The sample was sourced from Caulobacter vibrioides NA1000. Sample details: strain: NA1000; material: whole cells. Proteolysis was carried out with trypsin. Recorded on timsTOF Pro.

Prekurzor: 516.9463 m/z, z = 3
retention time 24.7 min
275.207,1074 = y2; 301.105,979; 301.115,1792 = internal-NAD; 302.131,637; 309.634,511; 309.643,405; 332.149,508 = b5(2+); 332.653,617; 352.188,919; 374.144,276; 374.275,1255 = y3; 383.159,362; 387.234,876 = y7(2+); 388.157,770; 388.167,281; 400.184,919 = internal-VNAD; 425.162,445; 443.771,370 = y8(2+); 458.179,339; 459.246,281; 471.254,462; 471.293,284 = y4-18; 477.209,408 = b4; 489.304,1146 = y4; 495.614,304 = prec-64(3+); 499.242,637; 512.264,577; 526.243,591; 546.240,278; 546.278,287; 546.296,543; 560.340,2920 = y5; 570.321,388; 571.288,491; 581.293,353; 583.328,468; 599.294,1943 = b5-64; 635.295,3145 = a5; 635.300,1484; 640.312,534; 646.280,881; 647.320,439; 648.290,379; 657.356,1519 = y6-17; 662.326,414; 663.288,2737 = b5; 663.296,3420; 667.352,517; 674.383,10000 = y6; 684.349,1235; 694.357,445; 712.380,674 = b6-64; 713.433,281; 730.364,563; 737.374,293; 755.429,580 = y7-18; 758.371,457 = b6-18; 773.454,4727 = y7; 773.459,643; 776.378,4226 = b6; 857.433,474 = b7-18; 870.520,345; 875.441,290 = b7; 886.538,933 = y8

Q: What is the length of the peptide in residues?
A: It contains 13 residues.

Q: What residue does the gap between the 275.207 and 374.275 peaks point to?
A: The match is valine (V): gap 99.068, residue mass 99.068.

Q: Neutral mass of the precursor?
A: The neutral mass is 1547.817 Da, from (m/z − 1.00728) × 3.

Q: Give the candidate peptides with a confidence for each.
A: M[Oxidation]KNSWLVNADVKK
Confidence in the match: firm, 99%
Close rivals: none

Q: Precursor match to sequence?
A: Calculated m/z 516.9449 implies an error of +2.6 ppm.